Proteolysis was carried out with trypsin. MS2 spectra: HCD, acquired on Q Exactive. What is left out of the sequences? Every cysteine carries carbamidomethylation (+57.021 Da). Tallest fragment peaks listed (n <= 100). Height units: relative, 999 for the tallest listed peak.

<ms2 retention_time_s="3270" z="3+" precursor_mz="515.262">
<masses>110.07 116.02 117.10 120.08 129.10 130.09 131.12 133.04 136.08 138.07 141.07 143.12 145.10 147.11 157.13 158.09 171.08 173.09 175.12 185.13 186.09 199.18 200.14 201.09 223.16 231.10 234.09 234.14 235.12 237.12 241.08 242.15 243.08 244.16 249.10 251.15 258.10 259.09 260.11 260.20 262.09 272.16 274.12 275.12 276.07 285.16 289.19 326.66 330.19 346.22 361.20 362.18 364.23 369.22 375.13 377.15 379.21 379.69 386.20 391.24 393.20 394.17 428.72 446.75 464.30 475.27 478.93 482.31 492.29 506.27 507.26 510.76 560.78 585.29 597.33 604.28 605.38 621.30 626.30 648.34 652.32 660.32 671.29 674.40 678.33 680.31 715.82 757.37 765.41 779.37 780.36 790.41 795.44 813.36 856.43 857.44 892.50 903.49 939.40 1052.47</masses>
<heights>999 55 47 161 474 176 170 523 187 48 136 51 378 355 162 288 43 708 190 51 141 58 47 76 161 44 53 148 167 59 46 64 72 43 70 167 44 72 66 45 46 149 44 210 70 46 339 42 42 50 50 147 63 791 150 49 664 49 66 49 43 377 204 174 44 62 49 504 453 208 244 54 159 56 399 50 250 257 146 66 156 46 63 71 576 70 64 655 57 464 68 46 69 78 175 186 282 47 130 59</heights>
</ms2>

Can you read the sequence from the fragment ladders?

The precursor sits at m/z 515.262 with charge 3+, so the neutral mass is 1542.764 Da.

y ions, from the C-terminus, starting at water plus a proton (19.018):
y1 147.11: +128.09 = K
y2 234.14: +87.03 = S
y3 394.17: +160.03 = C(+57.02)
y4 507.26: +113.09 = L/I
y5 621.30: +114.04 = N
y6 678.33: +57.03 = G
y7 779.37: +101.04 = T
y8 939.40: +160.03 = C(+57.02)
y9 1052.47: +113.07 = L/I
MH+ minus the last y ion: 491.30 = an unresolved gap

b-ion ladder, read starting at the N-terminus, from a single proton (1.007):
b2 242.15: +241.14 = a mass that would fit L/I + Q
b3 379.21: +137.06 = H
b4 492.29: +113.08 = L/I
b5 605.38: +113.09 = L/I
b6 765.41: +160.03 = C(+57.02)

Sequence with mass gaps: {241.14}HLLCTGNLCSK. L is written for L/I.

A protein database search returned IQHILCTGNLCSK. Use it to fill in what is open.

241.14 = IQ (calculated 241.143)
The peptide's calculated mass is 1542.765 Da.

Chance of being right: 99%
Explained peaks: 110.07 (Imm-H) | 379.21 (b3) | 678.33 (y6) | 133.04 (Imm-C(cam)) | 129.10 (y1-H2O) | 779.37 (y7) | 492.29 (b4) | 394.17 (y3) | 147.11 (y1) | 621.30 (y5) | 605.38 (b5) | 507.26 (y4) | 130.09 (y1-NH3) | 234.14 (y2) | 362.18 (b3-NH3) | 939.40 (y8) | 386.20 (internal TGNL) | 242.15 (b2) | 364.23 (internal HIL) | 475.27 (b4-NH3) | 1052.47 (y9) | 765.41 (b6) | 510.76 (b9-NH3++) | 604.28 (y5-NH3) | 361.20 (b3-H2O) | 377.15 (y3-NH3) | 660.32 (y6-H2O) | 285.16 (internal GNL) | 464.30 (a4)
Probably co-isolated: TAVCDIPPR (2+), giving 173.09 (b2) | 175.12 (y1) | 272.16 (b3) | 369.22 (y3) | 482.31 (y4) | 597.33 (y5) | 757.37 (y6) | 856.43 (y7)